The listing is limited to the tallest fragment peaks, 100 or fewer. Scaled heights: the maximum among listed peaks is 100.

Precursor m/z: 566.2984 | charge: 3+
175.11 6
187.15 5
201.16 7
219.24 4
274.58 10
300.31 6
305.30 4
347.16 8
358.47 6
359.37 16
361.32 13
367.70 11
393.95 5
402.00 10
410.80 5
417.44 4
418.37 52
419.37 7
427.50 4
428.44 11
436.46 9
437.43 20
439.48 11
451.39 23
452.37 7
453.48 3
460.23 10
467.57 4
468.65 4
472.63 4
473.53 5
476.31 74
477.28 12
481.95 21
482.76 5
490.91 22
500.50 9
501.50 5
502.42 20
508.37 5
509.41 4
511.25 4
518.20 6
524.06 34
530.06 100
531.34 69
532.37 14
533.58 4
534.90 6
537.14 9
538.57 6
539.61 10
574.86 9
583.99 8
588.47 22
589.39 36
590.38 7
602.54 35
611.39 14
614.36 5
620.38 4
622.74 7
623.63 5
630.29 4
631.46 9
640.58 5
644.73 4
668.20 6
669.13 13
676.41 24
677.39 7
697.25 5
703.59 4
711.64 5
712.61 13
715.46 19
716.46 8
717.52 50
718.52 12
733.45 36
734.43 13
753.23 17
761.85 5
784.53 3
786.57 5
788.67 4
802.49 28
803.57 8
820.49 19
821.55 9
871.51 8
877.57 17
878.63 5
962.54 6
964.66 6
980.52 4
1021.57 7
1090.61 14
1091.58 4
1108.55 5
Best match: [iTRAQ8plex]-LLGEC[Carbamidomethyl]SGSIDSVR
Probability: 99%
Molecular formula: C63[13C]7H121N20[15N]O25S
Intensity explained: 60%
Cleavages seen: 12 of 12
Assignments:
m/z 175.11: y1
m/z 361.32: y3
m/z 410.80: y8²⁺
m/z 418.37: b1
m/z 419.37: b1 iso1
m/z 439.48: b5²⁺
m/z 476.31: y4
m/z 477.28: y4 iso1
m/z 481.95: y9-H2O²⁺
m/z 490.91: y9²⁺
m/z 502.42: b7-H2O²⁺
m/z 531.34: b2
m/z 532.37: b2 iso1
m/z 574.86: y11-H2O²⁺
m/z 583.99: y11²⁺
m/z 588.47: b3
m/z 589.39: y5
m/z 590.38: y5 iso1
m/z 602.54: b9-H2O²⁺
m/z 611.39: b9²⁺
m/z 631.46: y12-H2O²⁺
m/z 669.13: b10²⁺
m/z 676.41: y6
m/z 677.39: y6 iso1
m/z 712.61: b11²⁺
m/z 715.46: y7-H2O
m/z 717.52: b4
m/z 718.52: b4 iso1
m/z 733.45: y7
m/z 734.43: y7 iso1
m/z 802.49: y8-H2O
m/z 803.57: y8-H2O iso1
m/z 820.49: y8
m/z 821.55: y8 iso1
m/z 877.57: b5
m/z 878.63: b5 iso1
m/z 962.54: y9-H2O
m/z 964.66: b6
m/z 980.52: y9
m/z 1021.57: b7
m/z 1090.61: b8-H2O
m/z 1108.55: b8

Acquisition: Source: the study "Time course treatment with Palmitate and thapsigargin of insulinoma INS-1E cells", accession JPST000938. Sample origin: Rattus rattus. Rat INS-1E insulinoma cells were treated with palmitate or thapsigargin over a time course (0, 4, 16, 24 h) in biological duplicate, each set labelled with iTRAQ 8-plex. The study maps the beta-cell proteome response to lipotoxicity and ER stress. The protease used was trypsin. Measured on LTQ Orbitrap Velos (CID). Expect fragment mass errors of up to 0.5 m/z.